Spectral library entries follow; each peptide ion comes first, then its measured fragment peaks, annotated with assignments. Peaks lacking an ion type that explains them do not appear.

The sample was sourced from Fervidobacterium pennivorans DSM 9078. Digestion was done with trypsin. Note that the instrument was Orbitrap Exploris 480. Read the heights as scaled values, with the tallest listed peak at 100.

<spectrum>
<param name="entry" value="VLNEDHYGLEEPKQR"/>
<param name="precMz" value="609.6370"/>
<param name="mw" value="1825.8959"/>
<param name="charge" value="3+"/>
<mzs>136.075 175.118 185.164 213.159 228.134 244.092 253.092 264.665 301.128 303.177 320.181 431.272 496.176 528.324 538.921 560.292 576.615 628.821 657.366 686.334 741.849 750.855 786.408 798.872 799.366 807.876 855.907 864.419 899.495 956.512 1119.575</mzs>
<intensities>19 19 100 27 10 7 10 26 6 14 10 6 14 53 7 7 9 28 19 15 7 12 22 9 22 71 9 33 9 70 43</intensities>
<label>"imm Y" "y1" "a2" "b2" "internal-LN" "internal-NE" "internal-DH" "y4^2" "internal-HY" "y2" "y5-H2O^2" "y3" "internal-NEDH" "y4" "y13^3" "y9^2" "y14^3" "y10^2" "y5" "y11^2" "y12-H2O^2" "y12^2" "y6" "y13-H2O^2" "y13-NH3^2" "y13^2" "y14-NH3^2" "y14^2" "y7" "y8" "y9"</label>
</spectrum>
Conf.: very high

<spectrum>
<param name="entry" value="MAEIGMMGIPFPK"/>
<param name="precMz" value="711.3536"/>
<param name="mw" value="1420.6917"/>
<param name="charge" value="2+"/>
<mzs>120.081 129.102 130.086 147.113 175.090 201.086 203.085 215.139 217.134 225.123 226.155 243.132 244.165 245.128 302.153 304.131 314.170 332.127 371.195 377.132 391.234 488.287 658.391 920.470 977.491 1090.573 1219.622</mzs>
<intensities>28 21 8 25 53 13 77 26 9 5 14 12 99 8 6 6 6 80 8 5 7 100 25 16 61 16 9</intensities>
<label>"imm F" "y1-H2O" "y1-NH3" "y1" "a2" "internal-AE" "b2" "internal-EI-CO" "internal-PF-CO" "internal-EI-H2O" "y2-H2O" "internal-EI" "y2" "internal-PF" "internal-IGM" "a3" "internal-AEI" "b3" "internal-AEIG" "internal-GMMG" "y3" "y4" "y6" "y8" "y9" "y10" "y11"</label>
</spectrum>
Conf.: very high

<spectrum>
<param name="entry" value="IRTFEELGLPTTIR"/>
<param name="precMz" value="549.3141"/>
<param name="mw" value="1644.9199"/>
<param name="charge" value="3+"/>
<mzs>120.081 143.118 171.113 175.119 197.129 199.107 215.139 243.134 249.121 294.179 389.250 490.298 569.334 587.350 647.350 757.458 776.392 918.504 946.497 1031.583 1059.580</mzs>
<intensities>46 15 10 20 8 4 9 4 5 39 9 19 5 100 10 19 37 10 71 15 7</intensities>
<label>"imm F" "internal-LG-CO" "internal-LG" "y1" "internal-TI-H2O" "internal-PT" "internal-TI" "internal-EL" "internal-TF" "y5^2" "y3" "y4" "y5-H2O" "y5" "b5" "y7" "b6" "a8" "b8" "a9" "b9"</label>
</spectrum>
Conf.: very high

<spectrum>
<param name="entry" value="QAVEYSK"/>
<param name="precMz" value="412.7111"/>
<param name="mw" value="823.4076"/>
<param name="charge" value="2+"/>
<mzs>129.102 130.086 136.076 147.113 182.093 216.134 234.145 397.207 403.703 410.203 508.238 526.250 625.322</mzs>
<intensities>100 22 18 36 6 3 12 8 10 5 7 8 6</intensities>
<label>"y1-H2O" "y1-NH3" "imm Y" "y1" "b2-H2O" "y2-H2O" "y2" "y3" "prec-H2O^2" "b4-H2O" "y4-H2O" "y4" "y5"</label>
</spectrum>
Conf.: very high